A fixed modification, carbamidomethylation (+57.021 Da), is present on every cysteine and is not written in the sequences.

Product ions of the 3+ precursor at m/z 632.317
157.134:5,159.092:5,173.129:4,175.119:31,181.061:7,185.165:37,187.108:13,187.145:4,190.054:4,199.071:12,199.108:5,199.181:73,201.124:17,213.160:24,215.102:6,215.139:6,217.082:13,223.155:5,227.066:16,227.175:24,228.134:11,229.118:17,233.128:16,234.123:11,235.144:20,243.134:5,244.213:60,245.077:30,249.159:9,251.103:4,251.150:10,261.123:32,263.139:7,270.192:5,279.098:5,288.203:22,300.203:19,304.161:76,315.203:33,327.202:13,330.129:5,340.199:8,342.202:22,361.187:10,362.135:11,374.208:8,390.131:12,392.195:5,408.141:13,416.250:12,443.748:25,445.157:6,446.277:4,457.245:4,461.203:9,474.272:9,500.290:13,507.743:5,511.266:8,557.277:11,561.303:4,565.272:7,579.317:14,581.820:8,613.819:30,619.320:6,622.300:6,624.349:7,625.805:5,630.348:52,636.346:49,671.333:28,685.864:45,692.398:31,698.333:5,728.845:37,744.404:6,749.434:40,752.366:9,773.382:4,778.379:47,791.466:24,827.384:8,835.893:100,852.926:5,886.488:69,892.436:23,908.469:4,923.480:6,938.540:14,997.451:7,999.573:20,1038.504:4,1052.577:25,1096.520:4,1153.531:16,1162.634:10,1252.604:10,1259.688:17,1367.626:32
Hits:
1) EDYVEPYIHLGQLYR, probability 98%
Modifications: none
Theoretical neutral mass: 1893.9261 Da
Explained intensity: 28%
From protein: TPR repeat protein (EHI_133920, C4M1M2)
Location: 390-404
Fragment annotation:
y(1)+: 175.12
y(5)+: 636.35
y(6)+: 749.43
y(7)+: 886.49
y(7)++: 443.75
y(8)+: 999.57
y(8)++: 500.29
y(9)+: 1162.63
y(9)++: 581.82
y(10)+: 1259.69
y(10)++: 630.35
y(12)++: 744.40
b(2)+: 245.08
b(3)+: 408.14
y(5)-NH3+: 619.32
y(11)-H2O++: 685.86
b(2)-H2O+: 227.07
b(3)-H2O+: 390.13
a(2)+: 217.08
int(PYI): 374.21
int(PYIH): 511.27
int(PYIHL): 624.35
Another precursor seems to contribute: VLNFVIYTPAK/2 at m/z 632.87, with b(2)+ 213.16, y(3)+ 315.20, b(3)+ 327.20, y(4)+ 416.25, b(4)+ 474.27, y(5)+ 579.32, y(6)+ 692.40, y(7)+ 791.47, y(8)+ 938.54, y(9)+ 1052.58

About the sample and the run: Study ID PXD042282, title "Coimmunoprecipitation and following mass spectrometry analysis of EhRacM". This one is from Entamoeba histolytica HM-1:IMSS. Recorded for this sample: strain: HM-1:IMSS; material: trophozoites; genotype: empty vector (pEhEx-HA mock); treatment: DSP crosslinking; medium: BIS medium; extract: anti-HA co-immunoprecipitation eluate. Digestion enzyme: trypsin. Instrument = Orbitrap Fusion Lumos.